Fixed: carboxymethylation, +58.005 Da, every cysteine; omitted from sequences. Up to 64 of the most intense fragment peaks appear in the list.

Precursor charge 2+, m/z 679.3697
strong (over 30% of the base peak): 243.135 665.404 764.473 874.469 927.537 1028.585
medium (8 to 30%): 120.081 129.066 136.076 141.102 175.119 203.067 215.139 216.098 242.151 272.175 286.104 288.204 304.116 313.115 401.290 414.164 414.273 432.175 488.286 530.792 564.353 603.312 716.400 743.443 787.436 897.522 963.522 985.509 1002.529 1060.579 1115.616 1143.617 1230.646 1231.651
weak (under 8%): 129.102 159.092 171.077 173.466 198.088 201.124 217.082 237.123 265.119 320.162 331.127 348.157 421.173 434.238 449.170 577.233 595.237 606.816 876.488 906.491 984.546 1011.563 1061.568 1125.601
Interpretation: LELQSALDAEIR
Conf.: 0.99
Lower-ranked matches: n/a
Elemental formula: C58H100N16O21
Calculated mass: 1356.7249 Da
Share of listed intensity explained: 25%
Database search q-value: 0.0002
Species: Homo sapiens
Residues the ladder does not order: L1-E2, A9-E10
Fragment assignments: 874.47 = y8 | 243.14 = b2 | 175.12 = y1 | 215.14 = a2 | 288.20 = y2 | 1002.53 = y9 | 787.44 = y7 | 716.40 = y6 | 488.29 = y4 | 1115.62 = y10 | 985.51 = y9-17 | 603.31 = y5
Probably co-isolated: GASDTYVTYLIR/2 at m/z 679.85, with 129.07 = b2 | 216.10 = b3 | 331.13 = b4 | 401.29 = y3 | 432.18 = b5 | 564.35 = y4 | 595.24 = b6 | 665.40 = y5 | 764.47 = y6 | 927.54 = y7 | 1028.59 = y8 | 1143.62 = y9 | 1230.65 = y10

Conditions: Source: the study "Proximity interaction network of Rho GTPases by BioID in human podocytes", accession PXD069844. Source organism: Homo sapiens. The proteins had been digested by trypsin. Acquired on Orbitrap Fusion.